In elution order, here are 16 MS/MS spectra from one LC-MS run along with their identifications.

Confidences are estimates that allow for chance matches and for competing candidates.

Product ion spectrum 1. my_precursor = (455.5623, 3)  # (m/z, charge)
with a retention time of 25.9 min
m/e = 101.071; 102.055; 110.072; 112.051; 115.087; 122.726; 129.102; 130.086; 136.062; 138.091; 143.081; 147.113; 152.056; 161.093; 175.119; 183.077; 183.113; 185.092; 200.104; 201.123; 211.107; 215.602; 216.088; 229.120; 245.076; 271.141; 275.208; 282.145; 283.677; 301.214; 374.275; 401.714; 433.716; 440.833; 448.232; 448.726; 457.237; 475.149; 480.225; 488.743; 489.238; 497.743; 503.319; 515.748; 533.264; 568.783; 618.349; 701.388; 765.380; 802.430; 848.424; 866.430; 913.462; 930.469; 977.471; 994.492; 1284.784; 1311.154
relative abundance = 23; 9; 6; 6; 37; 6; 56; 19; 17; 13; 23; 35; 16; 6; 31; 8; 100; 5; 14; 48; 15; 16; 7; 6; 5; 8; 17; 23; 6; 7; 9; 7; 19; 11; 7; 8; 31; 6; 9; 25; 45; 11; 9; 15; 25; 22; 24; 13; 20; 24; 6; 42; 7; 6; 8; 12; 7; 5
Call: EVAAQTM[+15.9949]DEVKK [very high, 99%]
Matched peaks: Imm-Q (101.071), a(1) (102.055), int(AA-CO) (115.087), y(1)-H2O (129.102), y(1)-NH3 (130.086), int(AA) (143.081), y(1) (147.113), int(AQ) (200.104), a(2) (201.123), b(2)-H2O (211.107), b(2) (229.120), int(DE) (245.076), int(AAQ) (271.141), y(2) (275.208), b(3)-H2O (282.145), y(3) (374.275), y(7)^2 (433.716), y(8)-H2O^2 (488.743), y(8)-NH3^2 (489.238), y(8)^2 (497.743), y(4) (503.319), y(9)^2 (533.264), y(10)^2 (568.783), y(5) (618.349), y(6)-CH4SO (701.388), y(6) (765.380), y(7)-CH4SO (802.430), y(7)-H2O (848.424), y(7) (866.430), y(8)-NH3 (977.471), y(8) (994.492)

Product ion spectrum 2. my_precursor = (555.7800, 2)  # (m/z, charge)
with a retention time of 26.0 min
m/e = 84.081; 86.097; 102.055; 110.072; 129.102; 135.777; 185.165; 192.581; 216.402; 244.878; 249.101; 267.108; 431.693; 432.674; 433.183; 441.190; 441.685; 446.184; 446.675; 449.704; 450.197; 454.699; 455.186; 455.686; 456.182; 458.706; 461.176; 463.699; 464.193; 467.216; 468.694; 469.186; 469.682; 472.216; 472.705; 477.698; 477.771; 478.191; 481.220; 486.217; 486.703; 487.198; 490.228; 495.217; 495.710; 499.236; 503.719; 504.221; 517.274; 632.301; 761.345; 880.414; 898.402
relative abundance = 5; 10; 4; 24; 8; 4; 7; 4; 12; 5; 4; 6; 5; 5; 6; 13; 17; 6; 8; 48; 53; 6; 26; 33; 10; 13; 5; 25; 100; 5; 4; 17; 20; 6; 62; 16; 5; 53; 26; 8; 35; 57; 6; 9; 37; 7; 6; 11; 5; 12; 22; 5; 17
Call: IVHEDEVNR [very high, 99%]
Matched peaks: Imm-L/I (86.097), Imm-E (102.055), Imm-H (110.072), a(2) (185.165), y(7)-NH3^2 (441.190), y(7)^2 (449.704), y(8)-H2O^2 (490.228), y(8)^2 (499.236), y(4) (517.274), y(5) (632.301), y(6) (761.345), y(7) (898.402)

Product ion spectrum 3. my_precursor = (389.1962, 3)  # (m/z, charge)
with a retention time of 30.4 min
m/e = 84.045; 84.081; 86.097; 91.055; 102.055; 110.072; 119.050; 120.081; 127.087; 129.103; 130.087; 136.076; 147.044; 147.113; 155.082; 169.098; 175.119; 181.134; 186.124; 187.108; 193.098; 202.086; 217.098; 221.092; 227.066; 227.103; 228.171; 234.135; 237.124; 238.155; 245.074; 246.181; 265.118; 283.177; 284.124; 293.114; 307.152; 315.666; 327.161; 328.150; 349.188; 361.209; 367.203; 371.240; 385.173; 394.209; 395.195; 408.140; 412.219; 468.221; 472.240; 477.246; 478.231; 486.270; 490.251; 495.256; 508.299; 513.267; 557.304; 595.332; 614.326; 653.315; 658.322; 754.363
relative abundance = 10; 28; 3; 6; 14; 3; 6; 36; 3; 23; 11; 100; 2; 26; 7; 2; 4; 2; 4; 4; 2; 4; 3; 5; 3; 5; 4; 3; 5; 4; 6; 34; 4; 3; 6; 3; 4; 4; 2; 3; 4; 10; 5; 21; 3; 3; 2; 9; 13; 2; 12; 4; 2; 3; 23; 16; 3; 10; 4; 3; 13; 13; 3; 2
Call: KGPETYEDVK [very high, 99%]
Matched peaks: Imm-E-H2O (84.045), Imm-K-NH3 (84.081), Imm-E (102.055), int(GP-CO) (127.087), y(1)-H2O (129.103), y(1)-NH3 (130.087), Imm-Y (136.076), y(1) (147.113), int(GP) (155.082), b(2)-NH3 (169.098), b(2) (186.124), int(PE) (227.103), y(2)-H2O (228.171), int(TY-CO) (237.124), y(2) (246.181), int(TY) (265.118), b(3) (283.177), int(GPE) (284.124), int(YE) (293.114), y(5)^2 (327.161), int(PET) (328.150), y(3) (361.209), int(GPET) (385.173), b(4)-H2O (394.209), b(4)-NH3 (395.195), int(YED) (408.140), b(4) (412.219), y(4)-H2O (472.240), y(4) (490.251), b(5)-H2O (495.256), b(5) (513.267), y(5) (653.315), b(6)-H2O (658.322), y(6) (754.363)

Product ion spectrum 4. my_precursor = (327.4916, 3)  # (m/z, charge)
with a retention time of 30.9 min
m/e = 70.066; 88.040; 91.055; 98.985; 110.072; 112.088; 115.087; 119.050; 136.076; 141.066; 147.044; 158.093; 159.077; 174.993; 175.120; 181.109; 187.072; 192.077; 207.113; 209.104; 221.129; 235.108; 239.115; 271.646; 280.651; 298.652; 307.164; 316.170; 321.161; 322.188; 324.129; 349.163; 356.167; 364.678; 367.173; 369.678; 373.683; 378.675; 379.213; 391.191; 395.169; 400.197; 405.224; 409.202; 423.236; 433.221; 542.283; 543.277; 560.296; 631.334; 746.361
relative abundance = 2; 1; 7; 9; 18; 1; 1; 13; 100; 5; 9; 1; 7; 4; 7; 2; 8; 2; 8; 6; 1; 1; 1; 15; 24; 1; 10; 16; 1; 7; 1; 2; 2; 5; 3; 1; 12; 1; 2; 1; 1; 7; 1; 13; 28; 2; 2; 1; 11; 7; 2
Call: YADAHTFR [very high, 99%]
Matched peaks: Imm-D (88.040), Imm-H (110.072), Imm-R-NH3 (112.088), Imm-Y (136.076), y(1)-NH3 (158.093), int(AD-CO) (159.077), y(1) (175.120), int(AH-CO) (181.109), int(AD) (187.072), a(2) (207.113), int(AH) (209.104), b(2) (235.108), int(HT) (239.115), y(4)-H2O^2 (271.646), y(4)^2 (280.651), y(5)-H2O^2 (307.164), y(5)^2 (316.170), y(2) (322.188), int(DAH) (324.129), y(6)-H2O^2 (364.678), y(6)^2 (373.683), int(ADAH) (395.169), y(7)-H2O^2 (400.197), y(3)-H2O (405.224), y(7)^2 (409.202), y(3) (423.236), y(4)-H2O (542.283), y(4) (560.296), y(5) (631.334), y(6) (746.361)

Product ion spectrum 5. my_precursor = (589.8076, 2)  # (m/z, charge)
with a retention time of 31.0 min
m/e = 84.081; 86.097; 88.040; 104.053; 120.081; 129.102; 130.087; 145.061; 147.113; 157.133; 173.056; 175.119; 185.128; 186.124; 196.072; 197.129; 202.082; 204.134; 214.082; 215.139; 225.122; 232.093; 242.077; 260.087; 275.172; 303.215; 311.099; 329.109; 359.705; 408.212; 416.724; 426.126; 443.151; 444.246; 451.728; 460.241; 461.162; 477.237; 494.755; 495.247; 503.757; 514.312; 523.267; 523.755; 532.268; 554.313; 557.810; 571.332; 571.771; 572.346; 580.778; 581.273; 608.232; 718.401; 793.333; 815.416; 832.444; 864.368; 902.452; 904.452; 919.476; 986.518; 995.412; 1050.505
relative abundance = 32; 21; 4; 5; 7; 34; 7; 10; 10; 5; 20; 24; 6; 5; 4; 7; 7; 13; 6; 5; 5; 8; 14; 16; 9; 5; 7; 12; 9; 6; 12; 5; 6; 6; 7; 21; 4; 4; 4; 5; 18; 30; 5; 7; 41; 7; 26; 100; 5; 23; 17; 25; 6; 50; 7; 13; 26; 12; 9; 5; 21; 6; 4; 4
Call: KGLM[+15.9949]TVEEAGK [high, 90%]
Matched peaks: Imm-K-NH3 (84.081), Imm-L/I (86.097), Imm-M (104.053), y(1)-H2O (129.102), y(1)-NH3 (130.087), y(1) (147.113), b(2) (186.124), y(2) (204.134), y(3) (275.172), precursor-CH4SO^2 (557.810), b(8) (904.452), y(10)-CH4SO (986.518), y(10) (1050.505)

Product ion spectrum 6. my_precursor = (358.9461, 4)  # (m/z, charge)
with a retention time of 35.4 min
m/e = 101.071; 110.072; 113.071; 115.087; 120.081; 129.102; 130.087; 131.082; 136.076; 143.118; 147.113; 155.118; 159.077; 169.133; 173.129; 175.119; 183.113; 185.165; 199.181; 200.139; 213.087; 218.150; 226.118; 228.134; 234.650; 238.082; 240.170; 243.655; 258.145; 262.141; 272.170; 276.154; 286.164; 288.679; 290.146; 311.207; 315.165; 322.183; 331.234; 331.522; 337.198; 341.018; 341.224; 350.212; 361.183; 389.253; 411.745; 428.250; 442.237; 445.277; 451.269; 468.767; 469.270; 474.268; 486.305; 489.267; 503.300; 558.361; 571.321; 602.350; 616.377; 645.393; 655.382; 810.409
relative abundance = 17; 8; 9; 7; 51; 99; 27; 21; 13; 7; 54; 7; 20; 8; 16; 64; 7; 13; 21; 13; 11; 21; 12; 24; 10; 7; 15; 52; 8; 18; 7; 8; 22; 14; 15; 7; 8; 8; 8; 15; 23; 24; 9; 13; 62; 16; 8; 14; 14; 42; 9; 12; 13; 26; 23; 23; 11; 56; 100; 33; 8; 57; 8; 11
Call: M[+15.9949]VKPVNFDPNKK [high, 90%]
Matched peaks: Imm-F (120.081), y(1)-H2O (129.102), y(1)-NH3 (130.087), y(1) (147.113), b(2)-CH4SO (183.113), y(4)^2 (243.655), b(5)^2 (286.164), b(3)-CH4SO (311.207), y(3) (389.253), y(4)-NH3 (469.270), y(4) (486.305), b(5) (571.321)

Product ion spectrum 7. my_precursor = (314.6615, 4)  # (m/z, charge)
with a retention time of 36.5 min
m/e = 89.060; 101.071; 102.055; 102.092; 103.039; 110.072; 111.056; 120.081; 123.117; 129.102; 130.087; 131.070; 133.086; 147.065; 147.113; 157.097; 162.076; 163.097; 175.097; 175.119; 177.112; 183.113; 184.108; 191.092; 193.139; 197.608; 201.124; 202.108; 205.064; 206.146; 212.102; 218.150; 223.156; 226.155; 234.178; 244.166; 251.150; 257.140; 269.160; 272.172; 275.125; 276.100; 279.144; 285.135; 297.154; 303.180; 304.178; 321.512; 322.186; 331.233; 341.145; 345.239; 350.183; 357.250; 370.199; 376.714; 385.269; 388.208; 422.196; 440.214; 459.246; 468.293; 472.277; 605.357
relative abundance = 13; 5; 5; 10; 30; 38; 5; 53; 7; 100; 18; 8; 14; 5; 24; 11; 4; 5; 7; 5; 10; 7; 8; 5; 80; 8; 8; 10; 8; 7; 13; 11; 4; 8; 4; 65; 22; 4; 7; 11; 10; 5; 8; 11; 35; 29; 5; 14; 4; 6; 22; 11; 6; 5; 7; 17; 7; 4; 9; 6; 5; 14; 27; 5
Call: M[+15.9949]GAEVFHHLAK [very high, 99%]
Matched peaks: Imm-E (102.055), Imm-H (110.072), Imm-F (120.081), y(1)-H2O (129.102), y(1)-NH3 (130.087), y(1) (147.113), y(2)-NH3 (201.124), b(2) (205.064), b(3)-CH4SO (212.102), y(2) (218.150), b(3) (276.100), y(5)^2 (303.180), int(HLA) (322.186), y(3) (331.233), b(4)-CH4SO (341.145), y(10)^3 (370.199), y(6)^2 (376.714), int(HHL) (388.208), int(FHH) (422.196), b(5)-CH4SO (440.214), int(HHLA) (459.246), y(4) (468.293), y(5) (605.357)

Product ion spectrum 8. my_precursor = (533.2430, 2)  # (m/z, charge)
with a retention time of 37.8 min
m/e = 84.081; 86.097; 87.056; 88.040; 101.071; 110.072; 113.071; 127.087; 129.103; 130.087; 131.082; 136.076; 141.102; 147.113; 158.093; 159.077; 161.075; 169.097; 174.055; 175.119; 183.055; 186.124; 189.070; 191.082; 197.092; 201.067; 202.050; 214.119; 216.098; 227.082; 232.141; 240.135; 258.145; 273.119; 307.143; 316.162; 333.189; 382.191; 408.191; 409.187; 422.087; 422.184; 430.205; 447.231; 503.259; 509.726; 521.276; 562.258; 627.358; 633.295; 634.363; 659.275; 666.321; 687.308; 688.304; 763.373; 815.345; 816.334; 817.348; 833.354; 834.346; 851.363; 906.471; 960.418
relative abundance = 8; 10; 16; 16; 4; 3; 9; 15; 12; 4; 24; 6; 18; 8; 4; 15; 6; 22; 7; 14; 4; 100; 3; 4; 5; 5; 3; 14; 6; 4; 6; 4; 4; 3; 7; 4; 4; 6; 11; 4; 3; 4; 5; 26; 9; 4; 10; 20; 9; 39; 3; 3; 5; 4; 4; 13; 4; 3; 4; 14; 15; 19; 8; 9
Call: GMNPYVNDR [high, 90%]
Matched peaks: Imm-N (87.056), Imm-D (88.040), Imm-Y (136.076), y(1)-NH3 (158.093), a(2) (161.075), y(1) (175.119), b(2) (189.070), y(2)-NH3 (273.119), y(6)^2 (382.191), y(7)-H2O^2 (430.205), y(4) (503.259), y(5) (666.321), y(6) (763.373)

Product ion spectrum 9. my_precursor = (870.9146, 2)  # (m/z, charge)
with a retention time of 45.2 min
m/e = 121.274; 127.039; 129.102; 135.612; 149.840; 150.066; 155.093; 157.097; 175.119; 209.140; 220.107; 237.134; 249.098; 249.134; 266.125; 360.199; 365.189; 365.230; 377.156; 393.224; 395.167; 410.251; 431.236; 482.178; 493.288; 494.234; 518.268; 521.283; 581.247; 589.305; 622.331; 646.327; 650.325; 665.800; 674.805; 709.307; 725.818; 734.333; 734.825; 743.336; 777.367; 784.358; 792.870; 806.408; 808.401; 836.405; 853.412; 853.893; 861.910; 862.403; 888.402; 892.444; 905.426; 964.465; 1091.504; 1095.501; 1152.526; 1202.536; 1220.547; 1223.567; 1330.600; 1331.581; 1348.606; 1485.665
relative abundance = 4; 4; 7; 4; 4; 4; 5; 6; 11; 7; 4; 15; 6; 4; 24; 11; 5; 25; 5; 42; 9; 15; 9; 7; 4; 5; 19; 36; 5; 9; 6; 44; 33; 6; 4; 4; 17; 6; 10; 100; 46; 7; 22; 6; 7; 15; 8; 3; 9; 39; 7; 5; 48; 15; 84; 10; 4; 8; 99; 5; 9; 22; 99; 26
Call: GVVHQEWQMGASAGQR [very high, 99%]
Matched peaks: a(2) (129.102), b(2) (157.097), y(1) (175.119), int(VH-CO) (209.140), int(VH) (237.134), int(HQ) (266.125), y(3) (360.199), a(4) (365.230), int(HQE-H2O) (377.156), b(4) (393.224), int(HQE) (395.167), y(4) (431.236), a(5) (493.288), int(VHQE) (494.234), y(5) (518.268), b(5) (521.283), int(HQEW) (581.247), y(6) (589.305), a(6) (622.331), y(7) (646.327), b(6) (650.325), y(12)-H2O^2 (665.800), y(12)^2 (674.805), y(13)-H2O^2 (734.333), y(13)-NH3^2 (734.825), y(13)^2 (743.336), y(8) (777.367), y(14)-NH3^2 (784.358), y(14)^2 (792.870), b(7) (836.405), precursor-H2O^2 (861.910), precursor-NH3^2 (862.403), y(9)-NH3 (888.402), y(9) (905.426), b(8) (964.465), y(10) (1091.504), b(9) (1095.501), b(10) (1152.526), y(11)-H2O (1202.536), y(11) (1220.547), b(11) (1223.567), y(12)-H2O (1330.600), y(12)-NH3 (1331.581), y(12) (1348.606), y(13) (1485.665)

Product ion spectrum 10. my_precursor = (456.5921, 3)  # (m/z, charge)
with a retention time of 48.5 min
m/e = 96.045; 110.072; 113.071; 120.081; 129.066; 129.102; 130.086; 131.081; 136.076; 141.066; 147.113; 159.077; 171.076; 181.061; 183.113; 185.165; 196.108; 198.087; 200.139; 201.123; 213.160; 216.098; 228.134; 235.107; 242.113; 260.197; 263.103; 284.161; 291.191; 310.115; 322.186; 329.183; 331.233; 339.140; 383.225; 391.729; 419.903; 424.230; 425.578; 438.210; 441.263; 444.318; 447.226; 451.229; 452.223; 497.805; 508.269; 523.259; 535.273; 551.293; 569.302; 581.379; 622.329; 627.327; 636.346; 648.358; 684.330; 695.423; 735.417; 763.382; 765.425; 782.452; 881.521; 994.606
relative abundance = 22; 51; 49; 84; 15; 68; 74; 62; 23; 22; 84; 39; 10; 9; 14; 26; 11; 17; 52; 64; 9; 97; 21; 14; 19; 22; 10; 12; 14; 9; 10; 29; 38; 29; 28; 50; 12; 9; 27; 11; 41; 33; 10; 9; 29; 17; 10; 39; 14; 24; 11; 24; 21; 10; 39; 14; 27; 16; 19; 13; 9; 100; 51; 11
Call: GTTNLVSNHIAIK [very high, 99%]
Matched peaks: Imm-H (110.072), y(1)-H2O (129.102), y(1)-NH3 (130.086), a(2) (131.081), b(2)-H2O (141.066), y(1) (147.113), b(2) (159.077), int(LV-CO) (185.165), int(TN-H2O) (198.087), int(NL-CO) (200.139), int(LV) (213.160), int(TN) (216.098), int(NL) (228.134), b(3)-H2O (242.113), y(2) (260.197), y(5)^2 (291.191), int(HIA) (322.186), int(TNL) (329.183), y(3) (331.233), int(SNH) (339.140), y(7)^2 (391.729), int(VSNH) (438.210), y(8)^2 (441.263), y(4) (444.318), int(SNHI) (452.223), y(9)^2 (497.805), y(5) (581.379), y(6) (695.423), y(7)-NH3 (765.425), y(7) (782.452), y(8) (881.521), y(9) (994.606)

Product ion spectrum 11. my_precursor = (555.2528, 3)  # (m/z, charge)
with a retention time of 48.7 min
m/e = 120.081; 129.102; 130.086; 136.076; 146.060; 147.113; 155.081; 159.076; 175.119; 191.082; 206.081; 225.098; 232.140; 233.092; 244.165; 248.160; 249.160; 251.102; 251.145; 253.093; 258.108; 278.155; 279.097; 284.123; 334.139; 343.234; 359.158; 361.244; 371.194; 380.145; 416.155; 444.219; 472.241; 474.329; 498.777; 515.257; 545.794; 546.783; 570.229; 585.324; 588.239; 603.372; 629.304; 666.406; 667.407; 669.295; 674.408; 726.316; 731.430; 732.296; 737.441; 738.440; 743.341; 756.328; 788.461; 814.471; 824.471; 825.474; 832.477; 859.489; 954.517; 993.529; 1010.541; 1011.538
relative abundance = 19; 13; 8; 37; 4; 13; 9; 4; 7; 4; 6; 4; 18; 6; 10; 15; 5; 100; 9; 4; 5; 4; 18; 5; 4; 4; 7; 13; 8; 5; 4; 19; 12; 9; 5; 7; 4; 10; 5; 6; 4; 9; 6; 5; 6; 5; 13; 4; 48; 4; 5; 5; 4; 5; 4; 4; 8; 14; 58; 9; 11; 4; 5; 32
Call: DHYATVSFNNAPDGR [very high, 99%]
Matched peaks: Imm-F (120.081), Imm-Y (136.076), y(1) (175.119), a(2) (225.098), y(2) (232.140), b(2) (253.093), int(APD) (284.123), b(3) (416.155), y(4) (444.219), y(5) (515.257), b(5)-H2O (570.229), b(5) (588.239), y(6) (629.304), b(6)-H2O (669.295), y(7)-NH3 (726.316), y(7) (743.341), b(7)-H2O (756.328)
Probable co-eluting peptide: DYTGAEIITK (2+, m/z 555.79): y(1) (147.113), y(2) (248.160), b(2) (279.097), y(3) (361.244), b(3) (380.145), y(4) (474.329), y(5) (603.372), y(6) (674.408), y(7) (731.430), y(8) (832.477)

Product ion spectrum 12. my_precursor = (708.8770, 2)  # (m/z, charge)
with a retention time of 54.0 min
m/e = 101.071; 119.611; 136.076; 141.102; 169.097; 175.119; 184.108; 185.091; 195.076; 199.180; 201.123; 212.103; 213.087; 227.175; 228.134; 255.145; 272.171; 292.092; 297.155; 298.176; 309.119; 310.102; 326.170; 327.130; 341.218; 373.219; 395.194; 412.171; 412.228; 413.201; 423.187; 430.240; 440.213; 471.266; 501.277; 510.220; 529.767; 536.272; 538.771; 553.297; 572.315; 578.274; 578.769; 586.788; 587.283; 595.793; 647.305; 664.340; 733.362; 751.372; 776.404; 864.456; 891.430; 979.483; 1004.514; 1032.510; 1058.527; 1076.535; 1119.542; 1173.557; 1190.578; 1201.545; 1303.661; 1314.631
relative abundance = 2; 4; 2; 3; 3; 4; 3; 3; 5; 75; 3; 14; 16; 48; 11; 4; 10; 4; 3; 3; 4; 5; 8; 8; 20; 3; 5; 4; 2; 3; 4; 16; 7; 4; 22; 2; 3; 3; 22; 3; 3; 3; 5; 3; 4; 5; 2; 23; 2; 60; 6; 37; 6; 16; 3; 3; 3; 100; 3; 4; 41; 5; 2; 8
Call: IINPDISYAGTPR [very high, 99%]
Matched peaks: Imm-Y (136.076), y(1) (175.119), int(NP-CO) (184.108), int(PD-CO) (185.091), a(2) (199.180), int(IS) (201.123), int(NP) (212.103), int(PD) (213.087), b(2) (227.175), int(IN) (228.134), y(2)-NH3 (255.145), y(2) (272.171), int(PDI) (326.170), int(NPD) (327.130), b(3) (341.218), y(3) (373.219), y(4)-H2O (412.228), int(PDIS) (413.201), y(4) (430.240), int(INPD) (440.213), y(5) (501.277), y(10)-H2O^2 (529.767), b(5)-NH3 (536.272), y(10)^2 (538.771), b(5) (553.297), y(11)-H2O^2 (586.788), y(11)-NH3^2 (587.283), y(11)^2 (595.793), int(PDISYA) (647.305), y(6) (664.340), y(7)-H2O (733.362), y(7) (751.372), y(8) (864.456), y(9) (979.483), y(10)-H2O (1058.527), y(10) (1076.535), y(11)-NH3 (1173.557), y(11) (1190.578), y(12) (1303.661)

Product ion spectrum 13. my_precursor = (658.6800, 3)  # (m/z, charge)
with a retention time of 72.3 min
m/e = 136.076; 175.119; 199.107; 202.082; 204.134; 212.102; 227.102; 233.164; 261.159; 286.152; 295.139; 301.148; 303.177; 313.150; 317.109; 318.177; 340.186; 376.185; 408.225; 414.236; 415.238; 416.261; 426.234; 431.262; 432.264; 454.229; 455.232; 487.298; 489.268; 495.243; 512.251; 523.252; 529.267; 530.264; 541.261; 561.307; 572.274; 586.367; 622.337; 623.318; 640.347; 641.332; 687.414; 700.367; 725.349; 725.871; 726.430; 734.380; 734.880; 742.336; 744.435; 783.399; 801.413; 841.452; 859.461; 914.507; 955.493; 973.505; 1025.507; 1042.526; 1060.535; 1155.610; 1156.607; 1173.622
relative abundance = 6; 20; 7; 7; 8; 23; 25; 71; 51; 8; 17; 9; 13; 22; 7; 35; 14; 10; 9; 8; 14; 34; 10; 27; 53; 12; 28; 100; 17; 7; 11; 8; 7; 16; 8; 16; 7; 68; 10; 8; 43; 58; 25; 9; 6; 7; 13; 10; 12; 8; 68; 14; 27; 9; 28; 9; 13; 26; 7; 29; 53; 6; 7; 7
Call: LFLDPNTLSNDGTVALQR [very high, 99%]
Matched peaks: y(1) (175.119), int(SN) (202.082), int(PN) (212.102), a(2) (233.164), b(2) (261.159), y(2)-NH3 (286.152), int(PNT-H2O) (295.139), y(2) (303.177), int(PNT) (313.150), int(SND) (317.109), int(FLD) (376.185), y(3) (416.261), int(PNTL) (426.234), y(4) (487.298), b(4) (489.268), y(5) (586.367), y(6) (687.414), b(6) (700.367), y(7)-H2O (726.430), y(14)-H2O^2 (734.380), y(14)-H2O^2 M+1 (734.880), y(7) (744.435), b(7)-H2O (783.399), b(7) (801.413), y(8)-H2O (841.452), y(8) (859.461), y(9)-H2O (955.493), y(9) (973.505), y(10)-H2O (1042.526), y(10) (1060.535), y(11)-H2O (1155.610), y(11)-H2O M+1 (1156.607), y(11) (1173.622)

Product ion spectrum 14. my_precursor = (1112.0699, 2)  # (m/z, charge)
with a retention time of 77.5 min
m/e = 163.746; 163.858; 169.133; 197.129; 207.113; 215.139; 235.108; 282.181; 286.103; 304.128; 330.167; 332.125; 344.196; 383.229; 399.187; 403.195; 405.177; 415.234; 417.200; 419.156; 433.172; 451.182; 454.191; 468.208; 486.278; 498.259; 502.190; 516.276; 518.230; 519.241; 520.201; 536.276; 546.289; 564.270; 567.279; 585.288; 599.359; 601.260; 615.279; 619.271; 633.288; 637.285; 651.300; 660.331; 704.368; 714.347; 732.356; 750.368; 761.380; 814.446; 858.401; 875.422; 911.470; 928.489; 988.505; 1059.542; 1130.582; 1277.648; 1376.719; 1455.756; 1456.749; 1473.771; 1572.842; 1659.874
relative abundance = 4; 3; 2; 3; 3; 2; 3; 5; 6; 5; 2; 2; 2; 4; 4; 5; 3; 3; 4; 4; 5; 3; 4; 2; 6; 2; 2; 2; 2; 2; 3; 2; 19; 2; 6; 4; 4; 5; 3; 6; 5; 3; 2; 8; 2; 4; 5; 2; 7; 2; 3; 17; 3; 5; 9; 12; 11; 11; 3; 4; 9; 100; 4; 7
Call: ITDSFSVPVFAAINTNPSSQK [very high, 99%]
Matched peaks: b(2)-H2O (197.129), int(SF-CO) (207.113), b(2) (215.139), int(SF) (235.108), b(3) (330.167), y(3)-H2O (344.196), int(SVPV) (383.229), b(4)-H2O (399.187), int(PVFA) (415.234), b(4) (417.200), int(TDSF) (451.182), a(5) (536.276), y(5) (546.289), b(5) (564.270), int(PVFAAI) (599.359), b(6)-H2O (633.288), b(6) (651.300), y(6) (660.331), b(7)-H2O (732.356), b(7) (750.368), y(7) (761.380), y(8)-NH3 (858.401), y(8) (875.422), y(9) (988.505), y(10) (1059.542), y(11) (1130.582), y(12) (1277.648), y(13) (1376.719), y(14)-H2O (1455.756), y(14)-NH3 (1456.749), y(14) (1473.771), y(15) (1572.842), y(16) (1659.874)

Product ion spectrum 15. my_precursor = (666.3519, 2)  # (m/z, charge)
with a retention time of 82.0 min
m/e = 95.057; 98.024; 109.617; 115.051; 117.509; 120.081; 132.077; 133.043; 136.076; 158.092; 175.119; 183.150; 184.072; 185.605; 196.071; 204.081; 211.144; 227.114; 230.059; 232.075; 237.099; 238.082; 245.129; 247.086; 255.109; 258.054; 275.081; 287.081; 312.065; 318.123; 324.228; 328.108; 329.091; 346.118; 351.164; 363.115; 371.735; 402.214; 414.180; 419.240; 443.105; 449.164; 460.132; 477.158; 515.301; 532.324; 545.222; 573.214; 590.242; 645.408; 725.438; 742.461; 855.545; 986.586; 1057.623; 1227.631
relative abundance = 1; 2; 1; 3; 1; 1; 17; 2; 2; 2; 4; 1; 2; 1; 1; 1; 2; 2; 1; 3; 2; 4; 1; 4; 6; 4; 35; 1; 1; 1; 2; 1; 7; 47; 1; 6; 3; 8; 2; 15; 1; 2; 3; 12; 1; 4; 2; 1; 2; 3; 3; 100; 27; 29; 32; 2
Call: NC[+57.0215]AMLPLLPFR [very high, 99%]
Matched peaks: Imm-F (120.081), Imm-C(cam) (133.043), y(1)-NH3 (158.092), y(1) (175.119), int(LP-CO) (183.150), int(C[+57.0215]A-CO) (204.081), int(LP) (211.144), int(C[+57.0215]A) (232.075), int(ML) (245.129), a(2) (247.086), b(2)-NH3 (258.054), b(2) (275.081), a(3) (318.123), int(LPL) (324.228), b(3)-H2O (328.108), b(3)-NH3 (329.091), b(3) (346.118), int(C[+57.0215]AM) (363.115), y(6)^2 (371.735), y(3)-NH3 (402.214), y(3) (419.240), a(4) (449.164), b(4)-NH3 (460.132), b(4) (477.158), y(4)-NH3 (515.301), y(4) (532.324), b(5)-NH3 (573.214), b(5) (590.242), y(5) (645.408), y(6)-NH3 (725.438), y(6) (742.461), y(7) (855.545), y(8) (986.586), y(9) (1057.623)

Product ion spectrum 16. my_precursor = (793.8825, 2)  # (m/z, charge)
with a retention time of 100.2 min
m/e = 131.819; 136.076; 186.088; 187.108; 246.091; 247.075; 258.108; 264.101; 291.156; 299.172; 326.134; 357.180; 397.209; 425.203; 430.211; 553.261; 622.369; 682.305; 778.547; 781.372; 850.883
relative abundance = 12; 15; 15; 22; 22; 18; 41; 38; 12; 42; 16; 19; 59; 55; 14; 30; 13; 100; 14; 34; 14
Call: [-17.0265]-QVDVQEVLGQIMNM [high, 90%]
Matched peaks: int(GQ) (186.088), y(2)-H2O (246.091), y(2)-NH3 (247.075), int(QE) (258.108), y(2) (264.101), int(LGQ) (299.172), b(3) (326.134), int(VQE) (357.180), a(4) (397.209), b(4) (425.203), int(GQIM) (430.211), b(5) (553.261), b(6) (682.305), b(7) (781.372)

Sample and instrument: Biological source: Segatella baroniae B14. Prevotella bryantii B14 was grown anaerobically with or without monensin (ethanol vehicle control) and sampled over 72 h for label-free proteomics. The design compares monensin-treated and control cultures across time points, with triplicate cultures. Sample details: strain: B14; material: cells; medium: M2-B. Proteolysis was carried out with trypsin. Instrument: Q Exactive HF, HCD.